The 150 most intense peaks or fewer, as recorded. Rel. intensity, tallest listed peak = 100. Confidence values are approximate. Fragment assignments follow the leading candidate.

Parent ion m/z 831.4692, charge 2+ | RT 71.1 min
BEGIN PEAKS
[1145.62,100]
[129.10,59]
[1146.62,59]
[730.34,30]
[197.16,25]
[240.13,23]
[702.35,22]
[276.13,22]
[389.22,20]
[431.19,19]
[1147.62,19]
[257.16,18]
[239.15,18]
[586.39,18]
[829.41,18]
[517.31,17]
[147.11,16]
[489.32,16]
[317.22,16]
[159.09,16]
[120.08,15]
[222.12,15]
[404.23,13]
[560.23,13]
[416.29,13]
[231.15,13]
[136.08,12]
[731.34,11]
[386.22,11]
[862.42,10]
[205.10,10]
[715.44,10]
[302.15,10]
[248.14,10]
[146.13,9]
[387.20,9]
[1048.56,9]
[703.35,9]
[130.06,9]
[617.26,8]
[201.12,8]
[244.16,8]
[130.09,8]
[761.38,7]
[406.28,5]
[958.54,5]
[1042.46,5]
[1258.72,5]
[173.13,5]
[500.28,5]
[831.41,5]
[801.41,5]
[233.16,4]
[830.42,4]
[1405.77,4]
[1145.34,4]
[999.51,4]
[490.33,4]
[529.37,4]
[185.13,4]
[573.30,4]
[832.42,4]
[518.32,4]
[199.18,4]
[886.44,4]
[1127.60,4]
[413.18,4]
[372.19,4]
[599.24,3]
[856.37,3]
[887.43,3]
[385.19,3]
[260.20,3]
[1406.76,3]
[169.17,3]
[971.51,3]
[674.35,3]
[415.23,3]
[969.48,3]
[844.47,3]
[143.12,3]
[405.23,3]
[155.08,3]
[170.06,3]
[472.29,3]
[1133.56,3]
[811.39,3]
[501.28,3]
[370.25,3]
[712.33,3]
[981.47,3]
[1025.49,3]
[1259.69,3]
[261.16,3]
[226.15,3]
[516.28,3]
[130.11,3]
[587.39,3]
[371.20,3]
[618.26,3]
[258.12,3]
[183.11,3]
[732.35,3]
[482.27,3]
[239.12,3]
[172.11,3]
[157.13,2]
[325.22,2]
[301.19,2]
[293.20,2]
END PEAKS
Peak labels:
- y_1, 147.11
- y_2, 260.20
- y_3, 317.22
- y_4, 416.29
- y_5, 529.37
- y_6, 586.39
- y_7, 715.44
- y_8, 844.47
- y_10, 1048.56
- y_11, 1145.62
- y_11++, 573.30
- y_12, 1258.72
- y_13, 1405.77
- b_2, 257.16
- b_3, 404.23
- b_4, 517.31
- b_10, 1133.56
- y_1-H2O, 129.10
- y_1-NH3, 130.09
- y_10-NH3++, 516.28
- y_11-H2O, 1127.60
- b_2-H2O, 239.15
- b_2-NH3, 240.13
- b_3-H2O, 386.22
- b_3-NH3, 387.20
- b_4-NH3, 500.28
- a_4, 489.32
- int(PGF), 302.15
- int(QFI), 389.22
- int(FIPG), 415.23
- int(PGFE), 431.19
- int(PGFEE), 560.23
- int(PGFEEG), 617.26
- immonium F, 120.08
- y_1-H2O isotope, 130.11
- b_3 isotope, 405.23
- b_4-NH3 isotope, 501.28
- b_4 isotope, 518.32
- int(PGFEEG) isotope, 618.26
- y_11 isotope, 1146.62
- y_11 2nd isotope, 1147.62
Best candidate: KQFIPGFEEGLVGLK
Posterior probability: 99%
Molecular formula: C79H124N18O21
Calculated monoisotopic mass: 1660.9188 Da
Precursor error: +3.0 ppm
Order not shown by the fragments: K1-Q2, G6-F7

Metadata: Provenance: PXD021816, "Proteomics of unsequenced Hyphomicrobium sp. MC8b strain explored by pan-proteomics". This one is from Hyphomicrobium sp. MC8b. Experimental condition: strain: MC8b; material: cells; medium: mineral minimal medium; time: exponential phase; genome: PRJEB40967. Proteins were digested with trypsin. Spectra from Q Exactive HF.